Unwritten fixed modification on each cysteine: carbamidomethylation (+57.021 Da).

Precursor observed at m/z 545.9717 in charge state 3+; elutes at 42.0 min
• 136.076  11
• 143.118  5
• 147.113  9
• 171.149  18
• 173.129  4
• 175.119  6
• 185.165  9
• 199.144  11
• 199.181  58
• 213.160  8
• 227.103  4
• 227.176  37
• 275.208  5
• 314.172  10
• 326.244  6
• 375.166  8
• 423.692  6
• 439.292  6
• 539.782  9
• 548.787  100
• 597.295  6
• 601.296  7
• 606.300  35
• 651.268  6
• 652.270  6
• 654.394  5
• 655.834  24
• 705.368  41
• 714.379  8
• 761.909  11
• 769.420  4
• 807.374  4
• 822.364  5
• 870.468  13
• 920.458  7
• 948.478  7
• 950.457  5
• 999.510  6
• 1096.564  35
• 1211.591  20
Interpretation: LLVVDPETDEHLKK - 99%
Modified residues: none
Explained intensity: 83%
Bond coverage: 11 of 13
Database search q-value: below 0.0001
Protein's organism: Cricetulus griseus
Precursor neutral mass: 1634.893 Da
Peak annotations: y(1) 147.11; y(2) 275.21; y(5) 654.39; y(6) 769.42; y(7) 870.47; y(8) 999.51; y(9) 1096.56; y(9)(2+) 548.79; y(10) 1211.59; y(10)(2+) 606.30; y(11)(2+) 655.83; y(12)(2+) 705.37; y(13)(2+) 761.91; b(2) 227.18; b(3) 326.24; y(9)-18(2+) 539.78; y(10)-18(2+) 597.30; a(2) 199.18; int. VV-28 171.15; int. LV-28 185.17; int. VV 199.14; int. LV 213.16; int. PE 227.10; int. VVD 314.17

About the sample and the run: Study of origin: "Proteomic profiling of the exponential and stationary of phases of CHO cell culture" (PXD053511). Organism: Cricetulus griseus. Conditions of this sample: strain: CHO-K1GS (non-antibody producing); material: cell pellet; medium: CD FortiCHO with 4 mM L-glutamine; treatment: cycloheximide before harvest; dose: 100 µg/ml for 5 min; time: 96 h (exponential phase). Peptides were produced with trypsin as the protease. Instrument: Orbitrap Eclipse, HCD.